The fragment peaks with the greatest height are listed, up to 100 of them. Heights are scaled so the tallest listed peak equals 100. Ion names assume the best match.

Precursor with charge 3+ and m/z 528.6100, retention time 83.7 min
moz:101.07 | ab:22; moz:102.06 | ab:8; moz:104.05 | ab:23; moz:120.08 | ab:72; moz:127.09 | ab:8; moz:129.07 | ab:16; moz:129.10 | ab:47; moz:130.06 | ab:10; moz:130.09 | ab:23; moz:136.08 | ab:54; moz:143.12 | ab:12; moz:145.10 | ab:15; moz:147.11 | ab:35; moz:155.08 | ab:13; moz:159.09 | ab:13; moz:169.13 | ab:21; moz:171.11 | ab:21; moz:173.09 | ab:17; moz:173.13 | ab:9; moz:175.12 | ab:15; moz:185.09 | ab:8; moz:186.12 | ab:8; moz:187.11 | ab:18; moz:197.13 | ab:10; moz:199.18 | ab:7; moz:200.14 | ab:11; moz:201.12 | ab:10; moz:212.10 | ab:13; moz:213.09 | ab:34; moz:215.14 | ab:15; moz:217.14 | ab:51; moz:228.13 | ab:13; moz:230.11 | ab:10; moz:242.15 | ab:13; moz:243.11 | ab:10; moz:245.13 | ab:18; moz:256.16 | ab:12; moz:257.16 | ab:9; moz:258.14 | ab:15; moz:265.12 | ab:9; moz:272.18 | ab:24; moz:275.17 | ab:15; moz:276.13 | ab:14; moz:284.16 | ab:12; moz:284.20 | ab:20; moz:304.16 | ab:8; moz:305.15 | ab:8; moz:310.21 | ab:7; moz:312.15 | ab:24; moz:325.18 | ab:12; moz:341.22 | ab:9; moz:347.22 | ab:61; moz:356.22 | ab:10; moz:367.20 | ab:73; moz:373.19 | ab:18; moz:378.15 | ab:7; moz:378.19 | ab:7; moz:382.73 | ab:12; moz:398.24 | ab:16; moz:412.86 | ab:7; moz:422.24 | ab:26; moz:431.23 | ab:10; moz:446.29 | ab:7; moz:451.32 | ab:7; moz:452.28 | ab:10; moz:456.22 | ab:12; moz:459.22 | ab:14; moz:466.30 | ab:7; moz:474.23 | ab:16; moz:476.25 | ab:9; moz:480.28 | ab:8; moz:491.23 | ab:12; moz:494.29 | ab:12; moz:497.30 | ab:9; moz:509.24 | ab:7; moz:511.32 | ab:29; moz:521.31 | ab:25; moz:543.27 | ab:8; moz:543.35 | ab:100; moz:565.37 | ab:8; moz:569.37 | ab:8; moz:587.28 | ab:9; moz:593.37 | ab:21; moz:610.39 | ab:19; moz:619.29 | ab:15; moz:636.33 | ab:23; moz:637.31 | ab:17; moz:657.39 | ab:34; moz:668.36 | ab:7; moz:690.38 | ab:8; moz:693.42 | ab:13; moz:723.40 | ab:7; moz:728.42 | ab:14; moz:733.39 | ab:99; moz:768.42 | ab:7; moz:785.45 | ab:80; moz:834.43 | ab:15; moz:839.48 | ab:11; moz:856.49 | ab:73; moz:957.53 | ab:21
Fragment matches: 101.07 is imm. Q | 104.05 is imm. M | 120.08 is imm. F | 129.10 is y1-H2O | 130.09 is y1-NH3 | 136.08 is imm. Y | 147.11 is y1 | 217.14 is a2 | 245.13 is b2 | 257.16 is y2-H2O | 258.14 is y2-NH3 | 275.17 is y2 | 367.20 is y6^2+ | 373.19 is b3 | 422.24 is y3 | 456.22 is b4-H2O | 459.22 is internal PDVF | 474.23 is b4 | 521.31 is y4 | 587.28 is internal PDVFQ | 619.29 is b5-H2O | 636.33 is y5 | 637.31 is b5 | 733.39 is y6 | 834.43 is y7
Best hit: MLQTYLTPDVFQK
Reliability: high
Modified residues: none; Chemical formula: C73H114N16O21S; Mass error: +1.0 ppm; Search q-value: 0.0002; Source protein: Aminopeptidase (AXG93_1193s1200, A0A176WNE6); Position in protein: 445-457; Species: Marchantia polymorpha

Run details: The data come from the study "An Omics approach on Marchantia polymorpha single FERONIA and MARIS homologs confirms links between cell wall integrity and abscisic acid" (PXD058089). Organism of origin: Marchantia polymorpha. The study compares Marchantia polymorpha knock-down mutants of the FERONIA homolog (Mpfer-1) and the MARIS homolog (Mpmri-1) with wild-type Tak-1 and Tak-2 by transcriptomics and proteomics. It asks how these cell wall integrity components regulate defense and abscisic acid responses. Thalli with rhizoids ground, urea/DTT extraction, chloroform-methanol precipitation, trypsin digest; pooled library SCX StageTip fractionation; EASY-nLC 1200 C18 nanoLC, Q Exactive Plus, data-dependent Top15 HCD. Sample details: run type: fraction series; material: thallus with rhizoids; pooled conditions: Tak-1, Tak-2, Mpfer-1, Mpmri-1; extract: strong cation exchange fractionation; fraction: SCX fraction 8. Cleaved with trypsin. The instrument in this experiment was Q Exactive Plus; ions were fragmented by HCD.